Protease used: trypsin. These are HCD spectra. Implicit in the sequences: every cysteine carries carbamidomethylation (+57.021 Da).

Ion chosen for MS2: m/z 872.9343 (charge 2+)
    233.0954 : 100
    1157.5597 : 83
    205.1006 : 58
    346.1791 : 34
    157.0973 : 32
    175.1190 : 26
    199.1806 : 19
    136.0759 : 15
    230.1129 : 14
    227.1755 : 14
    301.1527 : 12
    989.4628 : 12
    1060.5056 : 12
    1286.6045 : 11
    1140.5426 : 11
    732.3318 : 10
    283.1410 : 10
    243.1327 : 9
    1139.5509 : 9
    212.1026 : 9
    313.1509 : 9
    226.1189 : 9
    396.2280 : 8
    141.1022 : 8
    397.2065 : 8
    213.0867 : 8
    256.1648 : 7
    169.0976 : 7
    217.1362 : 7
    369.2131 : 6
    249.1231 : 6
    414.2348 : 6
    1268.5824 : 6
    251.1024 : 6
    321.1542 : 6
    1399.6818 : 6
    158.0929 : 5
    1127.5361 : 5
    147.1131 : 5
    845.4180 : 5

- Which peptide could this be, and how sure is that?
    TMLLQ(deam)PAGSLGSYSYR | 99%

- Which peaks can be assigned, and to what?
  136.08  imm. Y
141.10  internal PA-CO
158.09  y1-NH3
169.10  internal PA
175.12  y1
199.18  internal LL-CO
205.10  a2
226.12  internal PAG
227.18  internal LL
233.10  b2
243.13  internal LQ(deam)
251.10  internal SY
313.15  internal PAGS
321.15  y2-NH3
346.18  b3
732.33  y6
845.42  y7
989.46  y9
1060.51  y10
1139.55  y11-H2O
1157.56  y11
1268.58  y12-H2O
1286.60  y12
1399.68  y13

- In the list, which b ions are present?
  b2 and b3.

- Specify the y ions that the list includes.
  y1, y6, y7, y9, y10, y11, y12 and y13.